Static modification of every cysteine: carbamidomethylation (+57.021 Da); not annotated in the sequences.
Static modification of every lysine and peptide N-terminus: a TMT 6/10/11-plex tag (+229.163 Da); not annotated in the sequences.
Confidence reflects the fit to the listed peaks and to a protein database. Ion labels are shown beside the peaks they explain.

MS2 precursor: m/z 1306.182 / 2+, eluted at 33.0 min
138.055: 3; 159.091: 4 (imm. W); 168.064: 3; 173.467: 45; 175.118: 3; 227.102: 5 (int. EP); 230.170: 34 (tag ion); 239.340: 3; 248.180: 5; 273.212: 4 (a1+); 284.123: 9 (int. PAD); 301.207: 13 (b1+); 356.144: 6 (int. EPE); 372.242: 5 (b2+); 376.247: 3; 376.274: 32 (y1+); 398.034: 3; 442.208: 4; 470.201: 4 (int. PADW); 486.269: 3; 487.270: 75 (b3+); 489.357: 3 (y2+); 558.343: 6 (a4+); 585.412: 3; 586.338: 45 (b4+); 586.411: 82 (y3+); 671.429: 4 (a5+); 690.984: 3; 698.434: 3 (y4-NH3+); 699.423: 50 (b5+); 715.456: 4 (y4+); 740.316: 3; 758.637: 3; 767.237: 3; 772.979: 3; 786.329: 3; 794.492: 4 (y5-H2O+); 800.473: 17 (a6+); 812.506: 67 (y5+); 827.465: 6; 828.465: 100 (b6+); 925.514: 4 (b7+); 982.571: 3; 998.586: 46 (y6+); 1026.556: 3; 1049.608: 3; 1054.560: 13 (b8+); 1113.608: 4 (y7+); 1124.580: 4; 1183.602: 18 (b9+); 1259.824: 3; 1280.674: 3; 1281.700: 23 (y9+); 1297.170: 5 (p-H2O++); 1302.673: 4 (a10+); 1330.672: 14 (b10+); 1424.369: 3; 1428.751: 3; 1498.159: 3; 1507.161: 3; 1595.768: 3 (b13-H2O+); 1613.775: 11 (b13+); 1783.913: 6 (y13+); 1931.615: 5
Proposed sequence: AADVLEPEEFPADWPEPLK
Estimated confidence: 99%
Molecular formula: C116[13C]8H185N23[15N]2O36
Theoretical neutral mass: 2610.3623 Da
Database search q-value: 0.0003
Species: Chaetomium thermophilum
Neutral mass: 2610.349 Da
Residues the ladder does not order: P11-A12

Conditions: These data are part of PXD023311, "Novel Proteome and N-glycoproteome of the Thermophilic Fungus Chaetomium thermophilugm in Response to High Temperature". Organism of origin: Thermochaetoides thermophila. The sample: strain: CGMCC 3.17990; material: mycelium; medium: CCM medium; time: 3 days growth; temperature: 30, 50 and 55 °C mixed in one TMT set; fraction: 6. The peptides result from digestion with trypsin. Recorded with HCD fragmentation (instrument: Q Exactive Plus).